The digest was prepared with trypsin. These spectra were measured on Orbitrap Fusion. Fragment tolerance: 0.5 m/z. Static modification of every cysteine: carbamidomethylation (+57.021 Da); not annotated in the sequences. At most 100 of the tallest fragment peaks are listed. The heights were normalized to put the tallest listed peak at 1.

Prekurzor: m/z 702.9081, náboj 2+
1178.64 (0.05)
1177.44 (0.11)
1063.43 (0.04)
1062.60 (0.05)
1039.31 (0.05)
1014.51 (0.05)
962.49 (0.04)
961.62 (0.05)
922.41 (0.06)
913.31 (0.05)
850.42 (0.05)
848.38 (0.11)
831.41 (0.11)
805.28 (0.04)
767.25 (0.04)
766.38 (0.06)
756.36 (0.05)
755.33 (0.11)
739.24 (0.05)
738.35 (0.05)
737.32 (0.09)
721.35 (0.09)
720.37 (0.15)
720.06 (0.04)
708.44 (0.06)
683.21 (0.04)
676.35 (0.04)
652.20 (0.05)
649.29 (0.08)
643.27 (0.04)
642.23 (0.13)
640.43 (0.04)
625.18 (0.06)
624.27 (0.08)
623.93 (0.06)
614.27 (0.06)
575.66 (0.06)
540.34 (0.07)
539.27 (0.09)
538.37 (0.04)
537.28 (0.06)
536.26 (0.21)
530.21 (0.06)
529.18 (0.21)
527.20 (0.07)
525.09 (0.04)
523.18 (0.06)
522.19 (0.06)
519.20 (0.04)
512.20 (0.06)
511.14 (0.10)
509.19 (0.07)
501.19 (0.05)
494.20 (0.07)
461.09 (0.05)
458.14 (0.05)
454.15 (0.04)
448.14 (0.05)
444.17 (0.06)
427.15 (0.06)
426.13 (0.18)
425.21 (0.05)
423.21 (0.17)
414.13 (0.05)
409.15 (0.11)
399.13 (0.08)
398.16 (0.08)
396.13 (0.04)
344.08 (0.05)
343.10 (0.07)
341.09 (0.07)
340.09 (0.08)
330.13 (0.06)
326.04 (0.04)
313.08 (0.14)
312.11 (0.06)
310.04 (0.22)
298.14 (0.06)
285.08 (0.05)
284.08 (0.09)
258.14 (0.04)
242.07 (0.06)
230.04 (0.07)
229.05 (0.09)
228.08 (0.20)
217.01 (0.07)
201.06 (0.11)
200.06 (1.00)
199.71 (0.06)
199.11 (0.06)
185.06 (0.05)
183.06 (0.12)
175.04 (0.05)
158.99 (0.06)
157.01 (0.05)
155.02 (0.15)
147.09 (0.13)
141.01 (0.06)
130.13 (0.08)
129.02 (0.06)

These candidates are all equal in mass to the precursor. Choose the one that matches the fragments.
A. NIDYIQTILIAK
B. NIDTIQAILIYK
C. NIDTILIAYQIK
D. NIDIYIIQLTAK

Choose B, NIDTIQAILIYK. Ion types: b and y; matched: 9 for A, 15 for B, 9 for C and 5 for D.

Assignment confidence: very strong
Assignments: y1-H2O (129.02); y1 (147.09); a2 (200.06); b2 (228.08); y2 (310.04); b3-NH3 (326.04); b3 (343.10); y3 (423.21); b4-H2O (426.13); b4 (444.17); y4-NH3 (519.20); a5 (529.18); y4 (536.26); y4 13C (537.28); b5-H2O (539.27); y5 (649.29); y6 (720.37); y6 13C (721.35); b7-NH3 (739.24); b7 (756.36); y7-NH3 (831.41); y7 (848.38); y8 (961.62); y8 13C (962.49); y9 (1062.60); y9 13C (1063.43)